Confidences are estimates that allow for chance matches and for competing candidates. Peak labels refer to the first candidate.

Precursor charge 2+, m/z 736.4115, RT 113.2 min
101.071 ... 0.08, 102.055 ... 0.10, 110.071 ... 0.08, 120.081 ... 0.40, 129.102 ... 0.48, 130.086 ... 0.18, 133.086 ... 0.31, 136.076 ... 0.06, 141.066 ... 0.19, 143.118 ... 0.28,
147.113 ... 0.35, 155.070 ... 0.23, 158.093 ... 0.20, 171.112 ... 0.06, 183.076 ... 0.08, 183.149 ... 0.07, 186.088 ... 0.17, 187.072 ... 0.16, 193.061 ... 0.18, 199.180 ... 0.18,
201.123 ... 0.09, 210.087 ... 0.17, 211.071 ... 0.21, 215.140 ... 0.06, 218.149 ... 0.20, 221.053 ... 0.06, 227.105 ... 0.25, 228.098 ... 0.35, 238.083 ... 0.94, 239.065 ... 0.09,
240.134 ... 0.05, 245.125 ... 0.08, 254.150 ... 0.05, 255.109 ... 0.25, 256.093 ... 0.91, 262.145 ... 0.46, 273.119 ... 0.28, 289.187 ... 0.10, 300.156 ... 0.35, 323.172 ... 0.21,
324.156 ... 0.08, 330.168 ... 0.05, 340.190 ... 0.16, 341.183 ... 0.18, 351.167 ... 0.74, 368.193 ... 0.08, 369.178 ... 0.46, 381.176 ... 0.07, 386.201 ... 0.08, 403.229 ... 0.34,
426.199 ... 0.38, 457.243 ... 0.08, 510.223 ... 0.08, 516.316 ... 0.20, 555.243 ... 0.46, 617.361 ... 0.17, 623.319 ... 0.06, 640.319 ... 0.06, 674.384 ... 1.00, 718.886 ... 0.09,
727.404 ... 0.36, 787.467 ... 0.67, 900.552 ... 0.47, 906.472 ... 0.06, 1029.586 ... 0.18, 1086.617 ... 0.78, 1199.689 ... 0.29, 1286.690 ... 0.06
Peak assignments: 147.11 = y1+; 218.15 = y2+; 289.19 = y3+; 403.23 = y4+; 516.32 = y5+; 617.36 = y6+; 674.38 = y7+; 787.47 = y8+; 900.55 = y9+; 1029.59 = y10+; 1086.62 = y11+; 1199.69 = y12+; 186.09 = b1+; 273.12 = b2+; 386.20 = b3+; 129.10 = y1-H2O+; 130.09 = y1-NH3+; 201.12 = y2-NH3+; 255.11 = b2-H2O+; 256.09 = b2-NH3+; 368.19 = b3-H2O+; 369.18 = b3-NH3+; 426.20 = b4-NH3+; 555.24 = b5-NH3+; 158.09 = a1+; 245.13 = a2+; 727.40 = parent-H2O++; 143.12 = internal LG-CO; 171.11 = internal LG; 187.07 = internal GE; 215.14 = internal TL; 300.16 = internal LGE; 101.07 = imm. Q; 102.06 = imm. E
Best match: (cam)-QSLGELIGTLNAAK (prob. 0.40)
Neutral mass: 1470.808 Da

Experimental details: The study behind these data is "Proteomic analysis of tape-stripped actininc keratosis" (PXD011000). Sampled organism(s): Homo sapiens. Protease: trypsin. The measurements used Q Exactive as the mass spectrometer and HCD for fragmentation.